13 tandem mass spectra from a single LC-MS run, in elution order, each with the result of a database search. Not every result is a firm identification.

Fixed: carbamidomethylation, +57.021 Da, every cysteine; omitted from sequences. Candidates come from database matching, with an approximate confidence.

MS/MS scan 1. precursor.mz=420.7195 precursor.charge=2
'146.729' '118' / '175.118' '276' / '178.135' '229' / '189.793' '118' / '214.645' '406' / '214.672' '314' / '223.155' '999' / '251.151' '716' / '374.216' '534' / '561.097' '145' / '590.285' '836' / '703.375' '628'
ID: HLTDAQR
Posterior probability: 0.99
Cleavages seen: 4 of 6
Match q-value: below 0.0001
Taxon: Mycobacterium tuberculosis
Fragment matches: 175.118 -> y1, 374.216 -> y3, 590.285 -> y5, 703.375 -> y6, 251.151 -> b2, 223.155 -> a2

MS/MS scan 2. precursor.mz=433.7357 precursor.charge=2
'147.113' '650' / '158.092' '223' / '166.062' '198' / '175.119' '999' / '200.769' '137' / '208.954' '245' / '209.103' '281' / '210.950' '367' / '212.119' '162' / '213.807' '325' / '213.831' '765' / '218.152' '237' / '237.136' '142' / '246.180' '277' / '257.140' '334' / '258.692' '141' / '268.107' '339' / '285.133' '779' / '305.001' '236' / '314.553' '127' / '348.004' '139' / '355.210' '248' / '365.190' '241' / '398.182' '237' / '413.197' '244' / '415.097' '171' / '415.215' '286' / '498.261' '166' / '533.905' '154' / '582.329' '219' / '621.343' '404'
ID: FHQVHAK
Posterior probability: 0.99
Cleavages seen: 5 of 6
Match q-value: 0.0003
Taxon: Mycobacterium tuberculosis
Fragment matches: 147.113 -> y1, 218.152 -> y2, 355.210 -> y3, 582.329 -> y5, 285.133 -> b2, 413.197 -> b3, 257.140 -> a2

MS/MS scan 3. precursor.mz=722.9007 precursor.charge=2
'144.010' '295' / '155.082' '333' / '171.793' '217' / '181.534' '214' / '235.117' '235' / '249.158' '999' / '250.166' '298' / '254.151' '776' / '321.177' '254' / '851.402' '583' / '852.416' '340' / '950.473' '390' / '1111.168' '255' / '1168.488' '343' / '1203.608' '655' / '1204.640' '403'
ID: LKPGVVSTMSAQAR
Posterior probability: 0.60
Fragment matches: 851.402 -> y8, 950.473 -> y9, 1203.608 -> y12, 254.151 -> internal PGV

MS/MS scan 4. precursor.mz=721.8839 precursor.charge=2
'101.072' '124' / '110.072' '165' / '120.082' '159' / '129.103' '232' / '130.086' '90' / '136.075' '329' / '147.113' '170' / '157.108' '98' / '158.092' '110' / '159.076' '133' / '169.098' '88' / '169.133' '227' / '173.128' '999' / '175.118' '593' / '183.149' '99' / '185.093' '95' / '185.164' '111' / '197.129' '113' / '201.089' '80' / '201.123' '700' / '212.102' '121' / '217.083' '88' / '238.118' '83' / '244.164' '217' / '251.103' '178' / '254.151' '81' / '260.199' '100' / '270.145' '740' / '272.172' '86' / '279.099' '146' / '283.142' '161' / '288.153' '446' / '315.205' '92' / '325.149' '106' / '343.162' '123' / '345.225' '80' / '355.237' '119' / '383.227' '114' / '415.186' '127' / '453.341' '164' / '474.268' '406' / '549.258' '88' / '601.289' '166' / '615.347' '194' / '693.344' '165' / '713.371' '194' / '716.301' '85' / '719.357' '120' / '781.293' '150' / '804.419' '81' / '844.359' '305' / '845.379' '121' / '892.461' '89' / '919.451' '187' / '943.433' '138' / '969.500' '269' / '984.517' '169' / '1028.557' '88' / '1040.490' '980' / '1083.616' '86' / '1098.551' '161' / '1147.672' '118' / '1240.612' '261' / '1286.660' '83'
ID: REELAALADEVAR
Posterior probability: 0.90
Cleavages seen: 5 of 12
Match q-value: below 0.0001
Fragment matches: 175.118 -> y1, 345.225 -> y3, 474.268 -> y4, 1028.557 -> y10, 1286.660 -> y12, 415.186 -> b3, 969.500 -> b9, 1098.551 -> b10, 157.108 -> y1-H2O, 158.092 -> y1-NH3, 713.371 -> precursor-NH3(2+)

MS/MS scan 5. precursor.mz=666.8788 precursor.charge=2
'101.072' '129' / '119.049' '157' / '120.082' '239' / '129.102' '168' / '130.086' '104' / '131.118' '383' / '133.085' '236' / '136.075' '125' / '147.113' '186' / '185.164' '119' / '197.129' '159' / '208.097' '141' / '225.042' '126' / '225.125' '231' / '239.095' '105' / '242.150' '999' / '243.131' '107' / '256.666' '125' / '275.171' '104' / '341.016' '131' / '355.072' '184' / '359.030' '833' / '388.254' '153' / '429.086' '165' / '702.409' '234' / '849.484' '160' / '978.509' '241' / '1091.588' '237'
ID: LQIEFSQVIQK
Posterior probability: 0.99
Cleavages seen: 7 of 10
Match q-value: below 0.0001
Taxon: Mycobacterium tuberculosis
Fragment matches: 147.113 -> y1, 275.171 -> y2, 388.254 -> y3, 702.409 -> y6, 849.484 -> y7, 978.509 -> y8, 242.150 -> b2, 129.102 -> y1-H2O, 130.086 -> y1-NH3, 225.125 -> b2-NH3, 101.072 -> immonium Q, 120.082 -> immonium F

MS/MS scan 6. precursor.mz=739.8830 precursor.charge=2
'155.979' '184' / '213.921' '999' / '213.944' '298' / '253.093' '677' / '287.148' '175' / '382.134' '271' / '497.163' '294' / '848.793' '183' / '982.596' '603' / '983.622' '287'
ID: DHEDPLAATIALGR
Posterior probability: 0.60
Fragment matches: 982.596 -> y10, 253.093 -> b2, 382.134 -> b3, 497.163 -> b4

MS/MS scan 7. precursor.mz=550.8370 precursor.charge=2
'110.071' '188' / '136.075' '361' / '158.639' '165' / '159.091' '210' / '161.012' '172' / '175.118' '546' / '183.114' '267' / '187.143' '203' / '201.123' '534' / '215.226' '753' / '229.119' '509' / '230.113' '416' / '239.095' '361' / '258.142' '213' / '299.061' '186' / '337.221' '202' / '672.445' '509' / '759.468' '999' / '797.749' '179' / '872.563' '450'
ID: LDISGILITR
Posterior probability: 0.90
Cleavages seen: 4 of 9
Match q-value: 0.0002
Taxon: Mycobacterium tuberculosis
Fragment matches: 175.118 -> y1, 672.445 -> y6, 759.468 -> y7, 872.563 -> y8, 229.119 -> b2, 201.123 -> a2

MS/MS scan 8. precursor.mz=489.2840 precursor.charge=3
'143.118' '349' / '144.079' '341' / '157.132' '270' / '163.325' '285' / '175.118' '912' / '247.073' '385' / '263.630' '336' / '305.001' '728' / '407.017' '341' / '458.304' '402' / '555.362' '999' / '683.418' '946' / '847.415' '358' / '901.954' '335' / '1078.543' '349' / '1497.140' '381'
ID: VGDEVLAVGAPLGLR
Posterior probability: 0.90
Cleavages seen: 4 of 14
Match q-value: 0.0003
Taxon: Mycobacterium tuberculosis
Fragment matches: 175.118 -> y1, 458.304 -> y4, 555.362 -> y5, 683.418 -> y7

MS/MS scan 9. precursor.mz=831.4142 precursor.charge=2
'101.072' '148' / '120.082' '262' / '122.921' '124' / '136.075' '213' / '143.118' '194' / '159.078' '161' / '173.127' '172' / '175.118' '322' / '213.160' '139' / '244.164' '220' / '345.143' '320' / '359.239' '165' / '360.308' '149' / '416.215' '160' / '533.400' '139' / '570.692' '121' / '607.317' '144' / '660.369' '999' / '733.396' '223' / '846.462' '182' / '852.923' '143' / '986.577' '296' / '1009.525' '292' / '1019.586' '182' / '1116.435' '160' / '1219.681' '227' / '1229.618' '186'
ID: MSLTGYYLSATDALR
Posterior probability: 0.90
Cleavages seen: 5 of 14
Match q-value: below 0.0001
Taxon: Mycobacterium tuberculosis
Fragment matches: 175.118 -> y1, 359.239 -> y3, 846.462 -> y8, 1009.525 -> y9, 1229.618 -> y11, 136.075 -> immonium Y

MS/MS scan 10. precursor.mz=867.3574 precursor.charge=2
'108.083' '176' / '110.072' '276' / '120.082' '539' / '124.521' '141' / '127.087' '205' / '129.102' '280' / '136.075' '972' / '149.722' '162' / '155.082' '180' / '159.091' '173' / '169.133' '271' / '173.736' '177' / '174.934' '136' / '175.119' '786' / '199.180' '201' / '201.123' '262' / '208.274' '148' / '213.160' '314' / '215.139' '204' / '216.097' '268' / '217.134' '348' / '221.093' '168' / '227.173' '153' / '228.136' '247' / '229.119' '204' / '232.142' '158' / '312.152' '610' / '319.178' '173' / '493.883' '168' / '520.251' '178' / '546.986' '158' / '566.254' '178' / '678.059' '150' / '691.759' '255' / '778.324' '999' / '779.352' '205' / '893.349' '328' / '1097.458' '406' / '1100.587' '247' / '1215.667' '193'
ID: GDYGPFGFDPDEFDR
Posterior probability: 0.90
Cleavages seen: 5 of 14
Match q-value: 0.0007
Taxon: Mycobacterium tuberculosis
Fragment matches: 175.119 -> y1, 566.254 -> y4, 778.324 -> y6, 893.349 -> y7, 1097.458 -> y9, 120.082 -> immonium F, 136.075 -> immonium Y

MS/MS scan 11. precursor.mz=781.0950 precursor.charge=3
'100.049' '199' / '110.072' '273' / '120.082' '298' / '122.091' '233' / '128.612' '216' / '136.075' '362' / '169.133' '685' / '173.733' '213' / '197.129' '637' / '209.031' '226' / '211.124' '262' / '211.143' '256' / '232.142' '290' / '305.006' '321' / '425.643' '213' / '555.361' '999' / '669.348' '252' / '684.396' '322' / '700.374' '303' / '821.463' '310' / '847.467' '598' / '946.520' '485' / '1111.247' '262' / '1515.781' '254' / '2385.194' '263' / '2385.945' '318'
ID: VPVFVFHPAGGSTVVYEPLLGR
Posterior probability: 0.90
Cleavages seen: 6 of 21
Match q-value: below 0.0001
Taxon: Mycobacterium tuberculosis
Fragment matches: 232.142 -> y2, 555.361 -> y5, 684.396 -> y6, 847.467 -> y7, 946.520 -> y8, 197.129 -> b2, 169.133 -> a2, 211.143 -> internal PL, 110.072 -> immonium H, 120.082 -> immonium F, 136.075 -> immonium Y

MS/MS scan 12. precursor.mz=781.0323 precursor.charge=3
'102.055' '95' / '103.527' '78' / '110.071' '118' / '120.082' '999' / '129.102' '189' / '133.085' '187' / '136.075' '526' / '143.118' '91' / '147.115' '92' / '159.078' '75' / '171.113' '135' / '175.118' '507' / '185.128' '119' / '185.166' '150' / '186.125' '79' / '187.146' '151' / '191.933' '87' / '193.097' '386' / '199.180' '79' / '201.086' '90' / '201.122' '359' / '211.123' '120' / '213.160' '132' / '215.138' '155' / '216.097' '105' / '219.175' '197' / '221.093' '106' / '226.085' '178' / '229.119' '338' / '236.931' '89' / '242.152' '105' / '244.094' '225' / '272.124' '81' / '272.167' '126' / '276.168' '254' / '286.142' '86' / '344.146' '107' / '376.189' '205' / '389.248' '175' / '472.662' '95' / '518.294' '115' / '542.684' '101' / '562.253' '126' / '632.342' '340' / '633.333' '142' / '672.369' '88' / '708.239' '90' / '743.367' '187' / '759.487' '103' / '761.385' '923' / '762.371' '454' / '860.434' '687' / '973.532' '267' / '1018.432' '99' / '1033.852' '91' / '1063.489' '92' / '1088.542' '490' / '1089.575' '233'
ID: GYNEDEVDAFLDLVENELTR
Posterior probability: 0.99
Cleavages seen: 11 of 19
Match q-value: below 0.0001
Taxon: Mycobacterium tuberculosis
Fragment matches: 175.118 -> y1, 276.168 -> y2, 389.248 -> y3, 518.294 -> y4, 632.342 -> y5, 761.385 -> y6, 860.434 -> y7, 973.532 -> y8, 1088.542 -> y9, 221.093 -> b2, 708.239 -> b6, 186.125 -> y3-H2O(2+), 743.367 -> y6-H2O, 193.097 -> a2, 185.166 -> internal LV-CO, 187.146 -> internal LT-CO, 201.122 -> internal EV-CO, 213.160 -> internal LV, 215.138 -> internal LT, 216.097 -> internal NE-CO, 229.119 -> internal EV, 244.094 -> internal NE, 286.142 -> internal VDA, 344.146 -> internal DEV, 376.189 -> internal FLD, 102.055 -> immonium E, 120.082 -> immonium F, 136.075 -> immonium Y

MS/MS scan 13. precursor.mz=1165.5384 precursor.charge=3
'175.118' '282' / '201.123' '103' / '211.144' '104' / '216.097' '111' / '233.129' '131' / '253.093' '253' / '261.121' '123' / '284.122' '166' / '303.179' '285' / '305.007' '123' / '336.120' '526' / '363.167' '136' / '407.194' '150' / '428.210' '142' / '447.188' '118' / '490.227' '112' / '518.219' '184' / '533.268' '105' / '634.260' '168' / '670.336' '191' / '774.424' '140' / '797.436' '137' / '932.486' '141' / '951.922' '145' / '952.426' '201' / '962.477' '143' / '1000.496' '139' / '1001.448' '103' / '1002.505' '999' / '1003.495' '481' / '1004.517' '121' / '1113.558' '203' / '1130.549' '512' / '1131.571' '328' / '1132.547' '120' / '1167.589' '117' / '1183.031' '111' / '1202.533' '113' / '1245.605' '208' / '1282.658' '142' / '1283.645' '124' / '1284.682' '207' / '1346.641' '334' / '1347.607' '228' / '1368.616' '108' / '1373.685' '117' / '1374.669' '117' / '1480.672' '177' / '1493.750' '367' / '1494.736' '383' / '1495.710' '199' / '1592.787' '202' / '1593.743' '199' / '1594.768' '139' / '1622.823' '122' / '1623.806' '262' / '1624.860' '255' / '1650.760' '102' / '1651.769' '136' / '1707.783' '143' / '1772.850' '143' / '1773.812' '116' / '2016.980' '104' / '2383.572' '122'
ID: YGDVTVLDHMAYDGLHDVFTDQPMGALTEQR
Posterior probability: 0.90
Cleavages seen: 14 of 30
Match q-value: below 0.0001
Taxon: Mycobacterium tuberculosis
Fragment matches: 175.118 -> y1, 303.179 -> y2, 533.268 -> y4, 774.424 -> y7, 1002.505 -> y9, 1130.549 -> y10, 1245.605 -> y11, 1346.641 -> y12, 1592.787 -> y14, 1707.783 -> y15, 336.120 -> b3, 1202.533 -> b11, 1650.760 -> b15, 951.922 -> b17(2+), 1001.448 -> b18(2+), 1183.031 -> b21(2+), 518.219 -> b5-H2O, 1347.607 -> b12-H2O, 1651.769 -> b30-H2O(2+), 952.426 -> b17(2+) M+1

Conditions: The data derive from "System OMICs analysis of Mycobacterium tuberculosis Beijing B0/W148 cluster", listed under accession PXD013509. The sample analysed here came from Mycobacterium tuberculosis. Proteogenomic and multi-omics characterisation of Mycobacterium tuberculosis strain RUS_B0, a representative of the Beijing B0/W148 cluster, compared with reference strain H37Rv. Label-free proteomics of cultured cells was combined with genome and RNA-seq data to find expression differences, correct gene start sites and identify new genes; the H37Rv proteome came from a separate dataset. Cells grown statically in Middlebrook 7H9 with OADC, bead-beating lysis, SDS/DTT, 1D SDS-PAGE, in-gel trypsin digestion (fractionated or total load), C18 cleanup; nano-LC C18 with Q Exactive HF, data-dependent top-25 HCD. Experimental condition: material: cells; medium: Middlebrook 7H9 with OADC; extract: whole-cell lysate, in-gel trypsin digest. The proteins underwent trypsin digestion.